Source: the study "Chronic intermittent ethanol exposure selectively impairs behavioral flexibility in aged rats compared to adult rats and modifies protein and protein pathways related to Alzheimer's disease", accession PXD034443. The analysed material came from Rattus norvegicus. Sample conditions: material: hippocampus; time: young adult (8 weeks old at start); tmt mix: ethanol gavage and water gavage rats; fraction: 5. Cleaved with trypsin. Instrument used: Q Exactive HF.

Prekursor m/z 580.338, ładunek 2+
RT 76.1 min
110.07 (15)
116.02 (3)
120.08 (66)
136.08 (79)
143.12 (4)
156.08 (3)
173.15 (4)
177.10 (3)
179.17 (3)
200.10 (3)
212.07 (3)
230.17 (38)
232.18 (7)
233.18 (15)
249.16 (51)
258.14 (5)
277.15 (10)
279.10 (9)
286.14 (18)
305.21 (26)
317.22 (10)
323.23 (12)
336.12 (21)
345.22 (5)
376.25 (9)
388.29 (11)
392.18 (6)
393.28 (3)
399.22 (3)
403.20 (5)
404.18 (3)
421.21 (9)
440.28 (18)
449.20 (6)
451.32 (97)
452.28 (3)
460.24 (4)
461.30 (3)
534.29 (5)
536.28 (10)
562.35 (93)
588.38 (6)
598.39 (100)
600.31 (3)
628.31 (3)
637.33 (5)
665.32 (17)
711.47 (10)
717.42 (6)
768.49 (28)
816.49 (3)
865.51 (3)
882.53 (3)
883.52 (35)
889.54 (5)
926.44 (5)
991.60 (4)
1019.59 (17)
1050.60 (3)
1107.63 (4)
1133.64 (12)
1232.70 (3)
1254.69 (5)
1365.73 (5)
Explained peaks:
120.08 → F immonium
136.08 → Y immonium
249.16 → a2
277.15 → b2
279.10 → YD internal
286.14 → DGL internal
305.21 → whole tag
336.12 → YDG internal
392.18 → b3
421.21 → a4
449.20 → b4
451.32 → y1
598.39 → y2
711.47 → y3
768.49 → y4
865.51 → y5-H2O
883.52 → y5
Assignment: LYDGLFK[+304.2071]
Posterior probability: 0.98
Modifications: a TMTpro tag on K7 | Molecular formula: C50[13C]7H87N9[15N]2O14 | Matched intensity: 58% | Bonds covered: 5 of 6 | Species: Rattus norvegicus | Order taken from the database: L1-Y2